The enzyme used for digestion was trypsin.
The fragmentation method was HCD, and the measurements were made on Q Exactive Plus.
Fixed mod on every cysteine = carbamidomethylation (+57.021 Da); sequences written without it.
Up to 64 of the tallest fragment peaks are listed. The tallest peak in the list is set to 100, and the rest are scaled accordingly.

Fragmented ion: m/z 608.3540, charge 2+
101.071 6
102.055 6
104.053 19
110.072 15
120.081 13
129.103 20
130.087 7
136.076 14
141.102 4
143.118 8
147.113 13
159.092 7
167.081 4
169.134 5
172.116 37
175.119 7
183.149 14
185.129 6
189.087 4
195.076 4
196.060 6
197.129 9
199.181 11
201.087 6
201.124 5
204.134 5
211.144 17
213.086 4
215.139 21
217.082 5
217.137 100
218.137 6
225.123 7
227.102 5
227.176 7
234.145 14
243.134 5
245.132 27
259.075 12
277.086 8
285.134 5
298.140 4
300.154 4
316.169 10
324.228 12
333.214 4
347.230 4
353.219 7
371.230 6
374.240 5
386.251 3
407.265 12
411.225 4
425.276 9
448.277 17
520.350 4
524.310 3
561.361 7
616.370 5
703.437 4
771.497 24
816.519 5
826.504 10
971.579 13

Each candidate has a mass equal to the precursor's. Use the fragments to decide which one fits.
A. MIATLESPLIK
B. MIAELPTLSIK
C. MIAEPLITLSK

Answer: C
Matched b and y ions by option: 4 for A, 8 for B and 10 for C.

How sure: very strong
Assigned peaks: immonium E (102.06); immonium M (104.05); y1-H2O (129.10); y1-NH3 (130.09); y1 (147.11); a2 (217.14); y2 (234.15); b2 (245.13); AEP internal (298.14); b3 (316.17); PLI internal (324.23); y3 (347.23); y7++ (386.25); IAEP internal (411.23); PLIT internal (425.28); y4 (448.28); y5 (561.36); y7 (771.50); y9 (971.58)